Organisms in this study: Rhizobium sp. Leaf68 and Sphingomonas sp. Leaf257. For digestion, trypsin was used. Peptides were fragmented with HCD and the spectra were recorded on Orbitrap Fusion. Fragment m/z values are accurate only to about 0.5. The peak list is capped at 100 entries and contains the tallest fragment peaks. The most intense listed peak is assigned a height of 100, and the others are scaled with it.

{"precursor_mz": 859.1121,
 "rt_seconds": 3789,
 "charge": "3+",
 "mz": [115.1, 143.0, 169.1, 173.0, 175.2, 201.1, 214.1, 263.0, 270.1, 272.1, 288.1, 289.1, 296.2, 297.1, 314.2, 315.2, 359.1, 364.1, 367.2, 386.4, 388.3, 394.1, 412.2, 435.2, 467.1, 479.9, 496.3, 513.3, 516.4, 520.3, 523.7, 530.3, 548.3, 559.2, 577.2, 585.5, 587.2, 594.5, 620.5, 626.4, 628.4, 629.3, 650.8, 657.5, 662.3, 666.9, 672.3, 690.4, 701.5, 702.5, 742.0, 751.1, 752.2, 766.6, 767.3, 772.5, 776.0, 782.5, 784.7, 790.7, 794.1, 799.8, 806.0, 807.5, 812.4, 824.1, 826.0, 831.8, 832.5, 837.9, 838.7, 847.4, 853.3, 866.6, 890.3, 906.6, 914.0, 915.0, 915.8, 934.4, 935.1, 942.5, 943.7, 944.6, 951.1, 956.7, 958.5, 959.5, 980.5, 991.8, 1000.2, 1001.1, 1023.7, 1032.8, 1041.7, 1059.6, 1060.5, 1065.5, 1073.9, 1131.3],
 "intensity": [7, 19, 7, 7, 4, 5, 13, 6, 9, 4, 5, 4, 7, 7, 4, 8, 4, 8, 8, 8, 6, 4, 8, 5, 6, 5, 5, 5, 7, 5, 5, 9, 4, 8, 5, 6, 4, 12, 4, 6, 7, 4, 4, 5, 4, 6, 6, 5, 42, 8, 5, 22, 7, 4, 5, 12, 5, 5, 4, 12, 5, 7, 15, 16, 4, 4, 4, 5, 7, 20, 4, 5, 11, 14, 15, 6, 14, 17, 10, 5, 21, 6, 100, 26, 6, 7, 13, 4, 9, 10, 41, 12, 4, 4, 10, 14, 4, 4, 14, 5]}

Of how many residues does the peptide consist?
25 residues.

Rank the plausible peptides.
AAATDM(+15.99)LGNTLVTIQTGEAGKQVNR
Confidence in the match: confident

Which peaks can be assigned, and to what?
115.1  a2
143.0  b2
175.2  y1
214.1  b3
272.1  y2-17
315.2  b4
388.3  y3
412.2  b5-18
516.4  y4
530.3  y10^2+
559.2  b6-18
577.2  b6
594.5  y11^2+
626.4  y5-18
672.3  b7-18
690.4  b7
701.5  y13^2+ or y6
751.1  y14^2+
772.5  y7
807.5  y15^2+
837.9  b17^2+
853.3  parent-18^3+
915.0  y17^2+
943.7  y18^2+
958.5  y9
959.5  y9 M+1
1000.2  y19^2+
1059.6  y10
1060.5  y10 M+1
1073.9  y20^2+
1131.3  y21^2+

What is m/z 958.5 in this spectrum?
It is y9 at m/z 958.5: the last 9 residues (GEAGKQVNR), charge 1+.

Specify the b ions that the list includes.
b2, b3, b4, b6, b7 and b17.